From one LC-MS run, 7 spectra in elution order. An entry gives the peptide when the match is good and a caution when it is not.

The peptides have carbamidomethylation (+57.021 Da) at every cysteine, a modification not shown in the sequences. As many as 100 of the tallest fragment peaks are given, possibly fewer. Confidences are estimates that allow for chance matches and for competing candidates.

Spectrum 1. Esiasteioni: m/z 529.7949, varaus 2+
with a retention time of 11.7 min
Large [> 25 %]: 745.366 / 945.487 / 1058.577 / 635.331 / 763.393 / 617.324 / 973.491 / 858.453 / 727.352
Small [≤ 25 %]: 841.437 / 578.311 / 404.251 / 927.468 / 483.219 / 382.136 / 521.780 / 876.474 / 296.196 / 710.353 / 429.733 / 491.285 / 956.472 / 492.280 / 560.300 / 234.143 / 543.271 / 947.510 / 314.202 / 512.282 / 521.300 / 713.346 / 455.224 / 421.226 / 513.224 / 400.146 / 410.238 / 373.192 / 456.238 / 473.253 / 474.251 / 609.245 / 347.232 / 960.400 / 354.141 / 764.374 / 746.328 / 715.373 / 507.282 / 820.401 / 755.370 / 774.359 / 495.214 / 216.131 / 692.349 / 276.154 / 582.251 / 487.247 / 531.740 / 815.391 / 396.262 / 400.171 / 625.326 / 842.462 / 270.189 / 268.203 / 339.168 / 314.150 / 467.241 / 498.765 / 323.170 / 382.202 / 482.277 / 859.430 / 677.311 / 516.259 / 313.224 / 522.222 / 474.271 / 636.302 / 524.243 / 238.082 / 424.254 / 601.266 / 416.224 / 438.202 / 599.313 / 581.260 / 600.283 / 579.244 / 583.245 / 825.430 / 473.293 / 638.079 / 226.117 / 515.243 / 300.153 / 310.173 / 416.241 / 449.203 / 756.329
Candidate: IS[Dehydrated]IQGSSGLSK
Conf.: favoured
Fragment matches:
* 216.13 = y2-H2O
* 234.14 = y2
* 268.20 = a3
* 296.20 = b3
* 347.23 = y3
* 373.19 = y8-H2O^2+
* 382.20 = y8^2+
* 396.26 = a4
* 404.25 = y4
* 424.25 = b4
* 429.73 = y9-H2O^2+
* 473.25 = y10^2+
* 474.25 = y5-NH3
* 491.29 = y5
* 560.30 = y6-H2O
* 578.31 = y6
* 617.32 = y7-H2O
* 635.33 = y7
* 763.39 = y8
* 858.45 = y9-H2O
* 876.47 = y9
* 945.49 = y10
* 1058.58 = precursor

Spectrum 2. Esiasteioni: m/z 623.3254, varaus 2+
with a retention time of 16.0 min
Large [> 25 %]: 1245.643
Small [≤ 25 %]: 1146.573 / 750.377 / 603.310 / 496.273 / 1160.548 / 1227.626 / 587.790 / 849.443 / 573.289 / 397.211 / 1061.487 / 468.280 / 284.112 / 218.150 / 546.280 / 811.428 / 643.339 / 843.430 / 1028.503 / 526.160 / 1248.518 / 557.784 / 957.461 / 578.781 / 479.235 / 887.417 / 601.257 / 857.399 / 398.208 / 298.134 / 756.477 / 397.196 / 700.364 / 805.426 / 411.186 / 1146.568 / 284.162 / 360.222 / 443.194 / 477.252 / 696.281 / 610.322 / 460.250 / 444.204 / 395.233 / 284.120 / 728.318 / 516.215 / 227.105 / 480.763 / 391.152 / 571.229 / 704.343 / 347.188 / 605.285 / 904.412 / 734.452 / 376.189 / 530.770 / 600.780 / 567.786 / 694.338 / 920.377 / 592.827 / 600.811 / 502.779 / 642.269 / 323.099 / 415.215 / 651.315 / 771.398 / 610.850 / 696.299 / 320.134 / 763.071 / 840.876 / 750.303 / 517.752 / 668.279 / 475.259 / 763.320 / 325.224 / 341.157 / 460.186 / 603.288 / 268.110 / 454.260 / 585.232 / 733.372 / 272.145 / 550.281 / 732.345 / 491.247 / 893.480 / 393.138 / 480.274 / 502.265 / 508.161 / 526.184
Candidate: VIS[Dehydrated]DVFGADAAAK
Conf.: uncertain
Also possible: VISD[Dehydrated]VFGADAAAK - outside chance
Fragment matches for the leading candidate:
* 218.15 = y2
* 360.22 = y4
* 397.21 = b4
* 468.28 = a5
* 496.27 = b5
* 546.28 = y6
* 603.31 = y7
* 643.34 = b6
* 700.36 = b7
* 750.38 = y8
* 771.40 = b8
* 849.44 = y9
* 957.46 = b10
* 1028.50 = b11
* 1146.57 = y12
* 1245.64 = precursor

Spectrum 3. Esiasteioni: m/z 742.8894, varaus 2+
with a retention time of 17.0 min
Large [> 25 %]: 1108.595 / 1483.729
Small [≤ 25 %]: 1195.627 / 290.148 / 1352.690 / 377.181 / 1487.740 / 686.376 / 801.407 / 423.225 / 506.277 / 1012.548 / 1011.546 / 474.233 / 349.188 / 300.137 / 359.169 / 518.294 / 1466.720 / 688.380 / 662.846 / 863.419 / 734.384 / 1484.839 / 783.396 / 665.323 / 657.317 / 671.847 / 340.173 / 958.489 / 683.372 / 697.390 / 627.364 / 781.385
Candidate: AAFSPPLDPAGNTVK
Conf.: secure
Calculated mass: 1483.7671 Da | Peptide ends: one end was not made by the enzyme
Fragment matches:
* 290.15 = b3
* 349.19 = a4
* 359.17 = b4-H2O
* 377.18 = b4
* 423.23 = int. PPLD
* 474.23 = b5
* 506.28 = y10^2+
* 518.29 = y5
* 662.85 = y13-H2O^2+
* 671.85 = y13^2+
* 686.38 = y7
* 734.38 = precursor-NH3^2+
* 781.39 = b8-H2O
* 783.40 = y8-H2O
* 801.41 = y8
* 1011.55 = y10
* 1012.55 = y10 isotope
* 1108.60 = y11
* 1195.63 = y12

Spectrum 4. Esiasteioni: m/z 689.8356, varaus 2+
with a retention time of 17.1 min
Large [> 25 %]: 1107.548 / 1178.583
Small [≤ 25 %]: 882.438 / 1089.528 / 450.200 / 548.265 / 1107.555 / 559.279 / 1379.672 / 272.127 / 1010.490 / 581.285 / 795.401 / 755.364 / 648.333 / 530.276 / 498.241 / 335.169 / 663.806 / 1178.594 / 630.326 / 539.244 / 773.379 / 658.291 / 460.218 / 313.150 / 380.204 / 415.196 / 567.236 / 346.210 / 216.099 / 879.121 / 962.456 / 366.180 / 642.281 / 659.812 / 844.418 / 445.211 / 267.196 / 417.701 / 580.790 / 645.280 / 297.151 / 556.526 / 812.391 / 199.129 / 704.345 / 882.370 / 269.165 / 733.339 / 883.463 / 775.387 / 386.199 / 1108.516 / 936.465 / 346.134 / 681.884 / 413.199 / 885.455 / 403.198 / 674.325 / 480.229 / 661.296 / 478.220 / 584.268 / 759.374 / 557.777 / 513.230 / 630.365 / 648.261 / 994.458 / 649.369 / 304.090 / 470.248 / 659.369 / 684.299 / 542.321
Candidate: AEAPQSFVVDMGK
Conf.: secure
Calculated mass: 1377.6599 Da
Fragment matches:
* 216.10 = int. QS
* 272.13 = b3
* 313.15 = int. PQS
* 335.17 = y3
* 346.21 = int. FVV
* 445.21 = int. VVDM
* 450.20 = y4
* 460.22 = int. PQSF
* 567.24 = b6-NH3
* 580.79 = y11-H2O^2+
* 581.29 = y11-NH3^2+
* 584.27 = b6
* 630.33 = y6-H2O
* 648.33 = y6
* 795.40 = y7
* 812.39 = b8-H2O
* 882.44 = y8
* 1010.49 = y9
* 1089.53 = y10-H2O
* 1107.55 = y10
* 1178.58 = y11

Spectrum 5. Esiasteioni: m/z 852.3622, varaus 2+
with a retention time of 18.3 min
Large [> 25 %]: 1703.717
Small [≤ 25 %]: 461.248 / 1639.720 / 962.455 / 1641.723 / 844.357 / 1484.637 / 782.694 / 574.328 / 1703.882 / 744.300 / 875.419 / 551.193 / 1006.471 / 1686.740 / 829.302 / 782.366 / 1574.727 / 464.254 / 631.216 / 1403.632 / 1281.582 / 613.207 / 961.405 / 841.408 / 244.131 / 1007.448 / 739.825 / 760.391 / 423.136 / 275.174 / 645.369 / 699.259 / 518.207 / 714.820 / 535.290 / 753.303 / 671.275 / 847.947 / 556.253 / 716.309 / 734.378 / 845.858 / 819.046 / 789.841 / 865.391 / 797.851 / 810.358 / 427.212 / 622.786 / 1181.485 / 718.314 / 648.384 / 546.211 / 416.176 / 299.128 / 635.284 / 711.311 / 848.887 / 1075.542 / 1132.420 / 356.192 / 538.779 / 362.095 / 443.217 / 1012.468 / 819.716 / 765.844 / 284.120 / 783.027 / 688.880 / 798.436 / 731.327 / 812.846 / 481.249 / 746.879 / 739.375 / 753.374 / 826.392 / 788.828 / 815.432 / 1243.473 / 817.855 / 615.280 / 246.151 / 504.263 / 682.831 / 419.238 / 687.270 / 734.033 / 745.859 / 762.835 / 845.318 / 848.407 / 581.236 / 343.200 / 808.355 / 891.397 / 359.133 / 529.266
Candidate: SM[Oxidation]GMQFMDDAIWQK
Conf.: uncertain
Also possible: AMGM[Dioxidation]QFMDDAIWQK - outside chance; AM[Dioxidation]GMQFMDDAIWQK - outside chance
Fragment matches for the leading candidate:
* 275.17 = y2
* 423.14 = b4
* 461.25 = y3
* 551.19 = b5
* 574.33 = y4
* 645.37 = y5
* 760.39 = y6
* 829.30 = b7
* 875.42 = y7
* 1006.47 = y8
* 1243.47 = b11
* 1281.58 = y10
* 1703.72 = precursor

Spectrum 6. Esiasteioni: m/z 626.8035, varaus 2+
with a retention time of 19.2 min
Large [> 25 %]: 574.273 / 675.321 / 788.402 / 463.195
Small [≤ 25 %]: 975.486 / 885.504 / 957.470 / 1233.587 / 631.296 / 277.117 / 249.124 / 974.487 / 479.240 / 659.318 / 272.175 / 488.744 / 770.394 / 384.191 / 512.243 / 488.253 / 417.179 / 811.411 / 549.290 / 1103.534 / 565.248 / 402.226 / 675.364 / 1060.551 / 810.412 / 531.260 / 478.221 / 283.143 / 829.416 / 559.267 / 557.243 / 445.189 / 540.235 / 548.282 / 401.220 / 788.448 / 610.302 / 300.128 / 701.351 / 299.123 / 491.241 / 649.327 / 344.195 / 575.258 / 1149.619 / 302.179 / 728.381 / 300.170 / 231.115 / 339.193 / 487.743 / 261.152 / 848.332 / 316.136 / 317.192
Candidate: FEWLTPAACR as its M+2 isotope
Conf.: secure
Calculated mass: 1249.5914 Da
Fragment matches:
* 249.12 = a2
* 272.18 = int. WL-CO
* 277.12 = b2
* 300.17 = int. WL
* 445.19 = b3-H2O
* 463.20 = b3
* 487.74 = y8^2+
* 557.24 = y5-NH3
* 574.27 = y5
* 659.32 = b5-H2O
* 675.32 = y6
* 770.39 = y7-H2O
* 788.40 = y7
* 957.47 = y8-NH3
* 974.49 = y8
* 975.49 = y8 isotope
* 1103.53 = y9

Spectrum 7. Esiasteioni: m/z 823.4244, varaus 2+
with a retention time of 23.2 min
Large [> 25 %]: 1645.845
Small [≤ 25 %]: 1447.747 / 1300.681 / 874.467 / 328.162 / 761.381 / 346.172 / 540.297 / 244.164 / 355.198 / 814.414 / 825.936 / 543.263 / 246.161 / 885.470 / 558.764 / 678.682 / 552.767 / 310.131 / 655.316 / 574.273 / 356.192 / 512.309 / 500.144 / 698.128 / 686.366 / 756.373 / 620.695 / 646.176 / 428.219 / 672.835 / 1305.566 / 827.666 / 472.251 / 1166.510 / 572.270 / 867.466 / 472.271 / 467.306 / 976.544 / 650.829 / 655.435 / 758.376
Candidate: PTFPETVISMAVEPK
Conf.: secure
Calculated mass: 1644.8433 Da | Peptide ends: one end was not made by the enzyme
Fragment matches:
* 244.16 = y2
* 328.16 = b3-H2O
* 346.17 = b3
* 355.20 = y3-H2O
* 472.27 = y4
* 540.30 = int. PETVI
* 572.27 = b5
* 655.32 = b6-H2O
* 761.38 = y7
* 814.41 = precursor-H2O^2+
* 867.47 = b8-H2O
* 874.47 = y8
* 885.47 = b8
* 1300.68 = y12
* 1447.75 = y13
* 1645.85 = precursor

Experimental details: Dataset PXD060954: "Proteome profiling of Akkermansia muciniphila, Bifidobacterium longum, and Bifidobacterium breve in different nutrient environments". The analysed material came from Akkermansia muciniphila ATCC BAA-835. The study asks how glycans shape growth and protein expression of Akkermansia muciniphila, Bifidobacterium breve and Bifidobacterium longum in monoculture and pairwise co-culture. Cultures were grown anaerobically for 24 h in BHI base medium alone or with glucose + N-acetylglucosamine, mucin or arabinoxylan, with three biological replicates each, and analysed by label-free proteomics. Sample conditions: strain: ATCC BAA-835; treatment: monoculture; medium: BHI base medium; material: cell pellet; time: 24 h. For digestion, trypsin was used. Mass spectrometer used: timsTOF Pro.